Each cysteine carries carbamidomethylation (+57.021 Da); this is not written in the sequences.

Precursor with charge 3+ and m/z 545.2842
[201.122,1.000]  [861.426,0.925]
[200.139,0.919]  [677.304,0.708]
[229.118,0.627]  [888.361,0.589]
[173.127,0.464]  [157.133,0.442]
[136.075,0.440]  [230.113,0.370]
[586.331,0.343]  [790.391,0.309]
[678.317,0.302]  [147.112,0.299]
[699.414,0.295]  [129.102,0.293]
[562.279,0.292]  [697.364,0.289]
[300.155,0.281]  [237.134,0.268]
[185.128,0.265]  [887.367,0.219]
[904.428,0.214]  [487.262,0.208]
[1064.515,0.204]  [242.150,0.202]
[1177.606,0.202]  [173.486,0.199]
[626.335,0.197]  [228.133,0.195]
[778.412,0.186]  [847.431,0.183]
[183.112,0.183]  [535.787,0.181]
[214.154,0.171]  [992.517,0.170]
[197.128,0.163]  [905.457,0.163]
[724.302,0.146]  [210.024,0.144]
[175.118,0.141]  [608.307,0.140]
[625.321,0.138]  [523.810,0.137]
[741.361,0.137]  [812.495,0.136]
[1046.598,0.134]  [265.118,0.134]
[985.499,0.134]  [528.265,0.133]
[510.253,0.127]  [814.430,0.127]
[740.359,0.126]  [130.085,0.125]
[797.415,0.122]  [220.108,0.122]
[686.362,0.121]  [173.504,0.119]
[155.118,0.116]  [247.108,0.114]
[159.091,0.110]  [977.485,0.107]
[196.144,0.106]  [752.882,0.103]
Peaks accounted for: y1-H2O (129.102), y1-NH3 (130.085), Y immonium (136.075), y1 (147.112), a2 (200.139), b2 (228.133), y6 (686.362), y8 (977.485), y9 (1064.515), y10 (1177.606)
Putative IDs:
#1 NITQLSYQSHMALK, probability 0.99
Formula: C71H116N20O22S | Calculated mass: 1632.8294 Da | Error: +0.9 ppm | Bond coverage: 6 of 13 | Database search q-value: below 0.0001 | Precursor neutral mass: 1632.831 Da | Order not shown by the fragments: N1-I2, T3-Q4, Y7-Q8, S9-L13
Apparently also in the isolation window: LQM(+15.99)EAPHIIVGTPGR, charge 3, m/z 545.63; its peaks: y1 (175.118), b2 (242.150), y5 (487.262), y6 (586.331), y7 (699.414), y8 (812.495)

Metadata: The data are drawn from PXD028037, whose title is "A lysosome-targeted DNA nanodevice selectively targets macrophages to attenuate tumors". The sample derives from Mus musculus. Proteolytic enzyme: trypsin. Mass spectrometer Orbitrap Fusion Lumos, fragmentation HCD.